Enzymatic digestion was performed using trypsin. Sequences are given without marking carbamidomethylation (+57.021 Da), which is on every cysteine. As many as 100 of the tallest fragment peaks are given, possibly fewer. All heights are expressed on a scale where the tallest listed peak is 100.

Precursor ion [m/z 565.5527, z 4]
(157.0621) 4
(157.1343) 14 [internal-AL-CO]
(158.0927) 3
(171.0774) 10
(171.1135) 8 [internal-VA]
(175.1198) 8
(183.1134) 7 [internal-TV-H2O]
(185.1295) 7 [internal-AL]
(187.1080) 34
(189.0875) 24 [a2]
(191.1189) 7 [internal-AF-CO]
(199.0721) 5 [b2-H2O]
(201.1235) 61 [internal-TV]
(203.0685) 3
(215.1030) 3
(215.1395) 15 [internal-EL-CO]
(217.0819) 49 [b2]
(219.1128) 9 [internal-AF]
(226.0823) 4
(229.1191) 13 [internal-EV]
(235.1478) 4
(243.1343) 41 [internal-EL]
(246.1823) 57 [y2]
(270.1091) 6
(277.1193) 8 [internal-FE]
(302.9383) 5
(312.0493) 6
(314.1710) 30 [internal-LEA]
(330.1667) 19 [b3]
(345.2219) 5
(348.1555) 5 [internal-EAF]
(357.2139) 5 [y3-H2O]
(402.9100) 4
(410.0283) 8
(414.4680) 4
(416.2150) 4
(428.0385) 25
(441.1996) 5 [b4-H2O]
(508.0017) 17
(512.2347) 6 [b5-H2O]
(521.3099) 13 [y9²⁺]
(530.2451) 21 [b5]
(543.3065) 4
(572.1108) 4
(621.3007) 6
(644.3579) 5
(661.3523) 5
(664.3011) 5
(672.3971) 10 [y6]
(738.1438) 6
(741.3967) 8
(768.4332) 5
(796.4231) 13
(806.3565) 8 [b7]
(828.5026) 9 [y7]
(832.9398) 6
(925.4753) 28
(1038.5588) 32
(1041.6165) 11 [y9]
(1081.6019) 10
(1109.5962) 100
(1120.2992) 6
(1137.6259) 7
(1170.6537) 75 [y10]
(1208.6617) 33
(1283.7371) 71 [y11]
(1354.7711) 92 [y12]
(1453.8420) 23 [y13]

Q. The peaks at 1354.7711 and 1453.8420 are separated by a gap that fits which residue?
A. Peak-to-peak difference 99.0709; matches valine (V), residue mass 99.0684.

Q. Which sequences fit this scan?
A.
* SELEAFEVALENVRPTVEVK - 99%

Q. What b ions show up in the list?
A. b2, b3, b5 and b7.

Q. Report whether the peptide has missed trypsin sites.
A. None present.

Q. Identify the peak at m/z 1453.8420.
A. The ion y13 gives the peak at m/z 1453.8420; it corresponds to the last 13 residues (VALENVRPTVEVK), charge 1+.